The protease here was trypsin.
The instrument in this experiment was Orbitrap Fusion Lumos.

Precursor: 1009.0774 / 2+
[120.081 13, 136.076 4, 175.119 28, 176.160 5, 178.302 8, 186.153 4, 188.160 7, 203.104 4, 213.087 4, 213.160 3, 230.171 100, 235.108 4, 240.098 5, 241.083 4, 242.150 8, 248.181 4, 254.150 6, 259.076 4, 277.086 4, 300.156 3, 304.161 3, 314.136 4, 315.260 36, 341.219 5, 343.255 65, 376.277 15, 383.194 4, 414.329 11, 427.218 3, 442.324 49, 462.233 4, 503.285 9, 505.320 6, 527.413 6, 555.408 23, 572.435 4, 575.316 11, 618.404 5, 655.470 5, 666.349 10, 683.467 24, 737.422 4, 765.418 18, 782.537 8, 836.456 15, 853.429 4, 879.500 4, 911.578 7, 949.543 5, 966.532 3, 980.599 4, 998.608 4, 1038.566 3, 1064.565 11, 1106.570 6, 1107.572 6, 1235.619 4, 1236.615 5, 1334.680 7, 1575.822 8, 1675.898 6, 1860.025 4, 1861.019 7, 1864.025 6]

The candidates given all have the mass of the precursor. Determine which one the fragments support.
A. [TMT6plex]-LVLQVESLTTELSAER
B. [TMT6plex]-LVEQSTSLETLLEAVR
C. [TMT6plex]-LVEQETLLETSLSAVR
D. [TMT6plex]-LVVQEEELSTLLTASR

Answer: A
Match counts for b and y ions: 15 for A, 4 for B, 4 for C and 4 for D.

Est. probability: 99%
Annotation:
- 175.12: y1
- 203.10: internal-TT
- 213.16: internal-VL
- 230.17: whole tag
- 242.15: internal-LQ
- 304.16: y2
- 315.26: a1
- 341.22: internal-VLQ
- 343.26: b1
- 414.33: a2
- 442.32: b2
- 462.23: y4
- 527.41: a3
- 555.41: b3
- 575.32: y5
- 655.47: a4
- 683.47: b4
- 782.54: b5
- 911.58: b6
- 980.60: b7-H2O
- 998.61: b7
- 1106.57: y10
- 1107.57: y10 isotope
- 1235.62: y11
- 1236.62: y11 isotope
- 1334.68: y12
- 1575.82: y14
Likely also present: [TMT6plex]-LC[Carbamidomethyl]YVALDFEQEM[Oxidation]ATAASSSSLEK[TMT6plex]/3 at m/z 1008.84, with y1 376.28, b2 503.29, y2 505.32, y3 618.40, b3 666.35, b4 765.42, b5 836.46, y6 879.50, b6 949.54, y7 966.53, b7 1064.57